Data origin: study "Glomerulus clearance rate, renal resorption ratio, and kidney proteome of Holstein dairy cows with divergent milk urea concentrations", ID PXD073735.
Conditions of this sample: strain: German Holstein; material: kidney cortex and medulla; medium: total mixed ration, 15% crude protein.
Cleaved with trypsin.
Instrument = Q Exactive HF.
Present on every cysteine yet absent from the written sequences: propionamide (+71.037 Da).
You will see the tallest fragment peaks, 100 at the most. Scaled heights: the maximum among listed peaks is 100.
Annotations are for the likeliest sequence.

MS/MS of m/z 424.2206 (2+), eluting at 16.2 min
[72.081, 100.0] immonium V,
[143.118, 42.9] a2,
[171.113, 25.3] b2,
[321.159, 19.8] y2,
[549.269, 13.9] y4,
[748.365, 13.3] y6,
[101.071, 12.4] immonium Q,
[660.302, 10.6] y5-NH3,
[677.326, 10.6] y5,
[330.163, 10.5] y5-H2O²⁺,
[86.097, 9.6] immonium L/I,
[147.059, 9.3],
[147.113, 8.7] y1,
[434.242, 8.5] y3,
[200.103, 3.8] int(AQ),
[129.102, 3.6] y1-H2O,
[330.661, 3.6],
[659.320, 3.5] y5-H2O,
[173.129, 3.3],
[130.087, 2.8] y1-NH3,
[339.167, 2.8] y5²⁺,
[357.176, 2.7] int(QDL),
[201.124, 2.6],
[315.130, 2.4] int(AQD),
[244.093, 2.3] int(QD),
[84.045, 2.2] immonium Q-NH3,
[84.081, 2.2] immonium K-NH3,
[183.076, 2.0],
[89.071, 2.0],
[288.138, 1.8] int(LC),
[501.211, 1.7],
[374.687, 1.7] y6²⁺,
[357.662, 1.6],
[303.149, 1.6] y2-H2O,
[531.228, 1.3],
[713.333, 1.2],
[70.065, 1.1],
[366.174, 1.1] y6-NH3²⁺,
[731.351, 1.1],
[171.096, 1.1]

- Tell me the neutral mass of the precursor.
  Mass (neutral) 846.427 Da, computed as (m/z − 1.00728) × 2.

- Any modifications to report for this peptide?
  No modification to report.

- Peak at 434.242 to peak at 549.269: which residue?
  A residue mass of 115.027, that of aspartate (D), matches the observed gap of 115.027.

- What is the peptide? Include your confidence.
  VAQDLCK, confident

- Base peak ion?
  At m/z 72.081: immonium V, corresponding to the immonium ion of valine.

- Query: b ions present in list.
  b2.